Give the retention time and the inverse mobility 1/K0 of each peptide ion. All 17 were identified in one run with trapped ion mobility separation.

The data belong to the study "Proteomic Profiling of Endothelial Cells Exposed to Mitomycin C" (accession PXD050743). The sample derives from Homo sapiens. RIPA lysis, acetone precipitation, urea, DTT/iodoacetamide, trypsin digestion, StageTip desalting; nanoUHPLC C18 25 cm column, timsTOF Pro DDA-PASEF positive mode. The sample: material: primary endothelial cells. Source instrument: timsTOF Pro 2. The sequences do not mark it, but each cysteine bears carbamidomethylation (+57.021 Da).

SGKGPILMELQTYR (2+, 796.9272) RT 35.2 min; 1/K0 = 1.061
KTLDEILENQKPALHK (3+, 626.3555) RT 23.9 min; 1/K0 = 0.851
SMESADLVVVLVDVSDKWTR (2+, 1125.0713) RT 61.9 min; 1/K0 = 1.376
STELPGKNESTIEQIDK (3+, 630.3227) RT 19.4 min; 1/K0 = 0.827
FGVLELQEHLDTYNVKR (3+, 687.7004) RT 40.4 min; 1/K0 = 0.937
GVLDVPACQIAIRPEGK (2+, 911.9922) RT 37.0 min; 1/K0 = 1.217
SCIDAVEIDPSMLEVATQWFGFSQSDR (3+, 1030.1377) RT 63.4 min; 1/K0 = 1.062
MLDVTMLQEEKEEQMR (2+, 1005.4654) RT 33.6 min; 1/K0 = 1.243
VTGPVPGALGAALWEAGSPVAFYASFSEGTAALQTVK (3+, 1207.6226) RT 63.5 min; 1/K0 = 1.226
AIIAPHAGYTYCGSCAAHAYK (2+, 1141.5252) RT 19.6 min; 1/K0 = 1.384
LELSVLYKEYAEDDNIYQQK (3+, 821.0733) RT 47.8 min; 1/K0 = 1.038
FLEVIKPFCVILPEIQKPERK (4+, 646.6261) RT 55.3 min; 1/K0 = 0.913
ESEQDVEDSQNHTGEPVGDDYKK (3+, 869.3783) RT 10.0 min; 1/K0 = 0.983
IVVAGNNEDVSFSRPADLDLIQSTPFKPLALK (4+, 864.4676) RT 56.1 min; 1/K0 = 1.079
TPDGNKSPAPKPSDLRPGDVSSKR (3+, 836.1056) RT 11.4 min; 1/K0 = 0.933
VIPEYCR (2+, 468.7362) RT 13.3 min; 1/K0 = 0.808
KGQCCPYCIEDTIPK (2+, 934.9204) RT 25.7 min; 1/K0 = 1.134